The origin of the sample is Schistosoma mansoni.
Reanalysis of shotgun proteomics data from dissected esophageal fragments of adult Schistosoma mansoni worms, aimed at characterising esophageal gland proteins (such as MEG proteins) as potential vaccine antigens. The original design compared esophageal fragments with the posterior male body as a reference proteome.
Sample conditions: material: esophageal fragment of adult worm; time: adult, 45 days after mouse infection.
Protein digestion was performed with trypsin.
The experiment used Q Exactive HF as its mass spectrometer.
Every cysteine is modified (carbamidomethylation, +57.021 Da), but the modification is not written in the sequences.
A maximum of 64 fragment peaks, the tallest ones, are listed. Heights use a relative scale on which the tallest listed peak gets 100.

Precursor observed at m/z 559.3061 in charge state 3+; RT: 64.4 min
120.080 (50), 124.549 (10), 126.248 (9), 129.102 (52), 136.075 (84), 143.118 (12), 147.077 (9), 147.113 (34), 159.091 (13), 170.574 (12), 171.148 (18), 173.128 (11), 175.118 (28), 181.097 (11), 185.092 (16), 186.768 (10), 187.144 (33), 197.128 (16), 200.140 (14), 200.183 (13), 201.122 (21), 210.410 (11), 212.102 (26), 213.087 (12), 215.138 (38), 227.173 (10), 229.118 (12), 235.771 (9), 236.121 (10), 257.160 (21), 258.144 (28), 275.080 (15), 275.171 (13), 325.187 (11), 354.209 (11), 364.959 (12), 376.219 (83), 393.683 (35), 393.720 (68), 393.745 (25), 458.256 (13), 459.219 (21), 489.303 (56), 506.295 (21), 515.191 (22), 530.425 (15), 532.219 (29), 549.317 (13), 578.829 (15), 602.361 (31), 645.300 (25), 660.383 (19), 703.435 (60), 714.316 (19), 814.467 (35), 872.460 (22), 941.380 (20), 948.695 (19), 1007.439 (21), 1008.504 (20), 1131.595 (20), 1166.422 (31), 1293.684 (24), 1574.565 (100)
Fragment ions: 147.113 -> y1, 275.171 -> y2, 376.219 -> y3, 489.303 -> y4, 703.435 -> y6, 258.144 -> b3, 532.219 -> b5, 645.300 -> b6, 129.102 -> y1-H2O, 257.160 -> y2-H2O, 814.467 -> y7-NH3, 515.191 -> b5-NH3, 714.316 -> b7-H2O, 143.118 -> a2
Plausible peptides:
  LGSCNISLQTLLTQK (confidence 0.99)
Molecular formula: C71H126N20O24S
Calculated mass: 1674.8975 Da
Error: -0.6 ppm
Intensity explained: 31%
Backbone bonds with an ion: 8 of 14
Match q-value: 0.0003
Protein match: C2 domain-containing protein (A0A5K4F3F5)
Location: 523-537
Stretches of unproven order: L1-S3, C4-N5, S7-Q9, T10-L11